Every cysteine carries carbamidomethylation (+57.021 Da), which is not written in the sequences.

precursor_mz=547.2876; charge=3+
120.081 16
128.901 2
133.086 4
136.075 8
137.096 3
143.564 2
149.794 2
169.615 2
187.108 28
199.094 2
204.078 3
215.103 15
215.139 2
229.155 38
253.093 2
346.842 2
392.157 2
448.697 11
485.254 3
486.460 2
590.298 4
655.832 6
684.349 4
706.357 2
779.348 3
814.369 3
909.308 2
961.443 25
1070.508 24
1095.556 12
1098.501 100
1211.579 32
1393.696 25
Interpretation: DVVSHEFFHIVTPL - 0.99
Mods: none
Mass error: +0.2 ppm
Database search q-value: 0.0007
Specificity: one end was not made by the enzyme
Order not fixed by the main ion series: D1-V2, V3-F7, P13-L14
Annotation: 229.155 y2+ | 215.103 b2+ | 814.369 b7+ | 961.443 b8+ | 1098.501 b9+ | 1211.579 b10+ | 655.832 b11++ | 706.357 b12++ | 1393.696 b12-H2O+ | 187.108 a2+ | 1070.508 a9+ | 120.081 imm(F)

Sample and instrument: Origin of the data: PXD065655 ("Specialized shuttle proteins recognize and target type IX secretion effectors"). Species sampled: Flavobacterium johnsoniae. Sample conditions: strain: CJ1827 (streptomycin-resistant derivative of ATCC 17061); material: cell lysate; medium: Casitone Yeast Extract (CYE); extract: anti-GFP co-immunoprecipitation after DSSO cross-linking. Cleavage enzyme: trypsin. The measurements were made on Q Exactive Plus. Fragments with a clear isotope pattern were recalculated as singly charged ions.